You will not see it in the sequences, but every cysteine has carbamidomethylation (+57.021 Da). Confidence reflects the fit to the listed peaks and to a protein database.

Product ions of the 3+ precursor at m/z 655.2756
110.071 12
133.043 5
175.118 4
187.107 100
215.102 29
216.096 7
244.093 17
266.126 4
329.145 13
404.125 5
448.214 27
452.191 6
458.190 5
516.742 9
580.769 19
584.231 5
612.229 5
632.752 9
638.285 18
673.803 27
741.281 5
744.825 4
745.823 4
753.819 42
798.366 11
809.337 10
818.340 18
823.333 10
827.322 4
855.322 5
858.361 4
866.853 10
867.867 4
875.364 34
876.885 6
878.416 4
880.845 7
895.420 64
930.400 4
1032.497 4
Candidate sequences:
1) DVNECADGAHPPCHASAR | 0.99
Mods: only the fixed ones
Chemical formula: C77H118N28O29S2
Calculated mass: 1962.8061 Da
Matched intensity: 84%
Backbone bonds with an ion: 10 of 17
From protein: Thyroid peroxidase (TPO, P07202)
Precursor neutral mass: 1962.805 Da
Fragment matches:
110.071 12 immonium H
133.043 5 immonium C(cam)
175.118 4 y_1+
187.107 100 a_2+
215.102 29 b_2+
216.096 7 int. NE-CO
244.093 17 int. NE
266.126 4 int. GAH
329.145 13 b_3+
404.125 5 int. NEC
448.214 27 y_8++
452.191 6 unassigned
458.190 5 b_4+
516.742 9 y_9++
580.769 19 y_11++
584.231 5 unassigned
612.229 5 unassigned
632.752 9 unassigned
638.285 18 y_12++
673.803 27 y_13++
741.281 5 unassigned
744.825 4 unassigned
745.823 4 unassigned
753.819 42 y_14++
798.366 11 y_7+
809.337 10 y_15-H2O++
818.340 18 y_15++
823.333 10 unassigned
827.322 4 unassigned
855.322 5 unassigned
858.361 4 unassigned
866.853 10 y_16-NH3++
867.867 4 unassigned
875.364 34 y_16++
876.885 6 unassigned
878.416 4 unassigned
880.845 7 unassigned
895.420 64 y_8+
930.400 4 unassigned
1032.497 4 unassigned

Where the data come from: Organism of origin: Homo sapiens. The proteins had been digested by trypsin. The fragments were produced by HCD.